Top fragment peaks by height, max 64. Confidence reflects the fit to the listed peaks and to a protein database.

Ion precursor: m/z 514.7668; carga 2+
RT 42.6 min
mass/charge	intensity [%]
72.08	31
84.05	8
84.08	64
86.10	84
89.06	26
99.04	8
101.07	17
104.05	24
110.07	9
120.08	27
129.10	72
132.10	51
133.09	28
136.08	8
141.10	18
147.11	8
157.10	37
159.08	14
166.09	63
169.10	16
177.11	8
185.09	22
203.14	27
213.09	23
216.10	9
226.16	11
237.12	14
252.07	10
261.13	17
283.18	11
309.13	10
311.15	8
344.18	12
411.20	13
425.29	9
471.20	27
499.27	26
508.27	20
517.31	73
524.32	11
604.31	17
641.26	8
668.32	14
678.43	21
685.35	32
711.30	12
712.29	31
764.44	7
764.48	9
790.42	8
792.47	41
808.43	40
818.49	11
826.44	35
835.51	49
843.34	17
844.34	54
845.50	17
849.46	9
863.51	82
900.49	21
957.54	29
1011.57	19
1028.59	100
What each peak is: {"Imm-E-H2O": 84.05, "Imm-K-NH3": 84.08, "Imm-L/I": 86.10, "y1": 132.10, "y3": 344.18, "b6-NH3": 668.32, "b6": 685.35}
Best match: KLAEENPDL
Estimated probability: 0.75
Alternative assignments: another sequence or form 0.25
Likely co-fragmented peptide: KPKAPGVGGAF, 2+, precursor 514.79. Ions: y1 166.09, b2 226.16, y2 237.12, b4 425.29, y7 604.31, b7 678.43, b9 792.47, b10 863.51, y10 900.49

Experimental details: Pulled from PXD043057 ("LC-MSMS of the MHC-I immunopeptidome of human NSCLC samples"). The specimen is from Homo sapiens. Experimental condition: material: lung tumor tissue; clinical group: non-small cell lung carcinoma; extract: MHC class I immunoprecipitation (W6/32), eluted peptides. The workflow contained no protease digestion step. Spectra were acquired on orbitrap.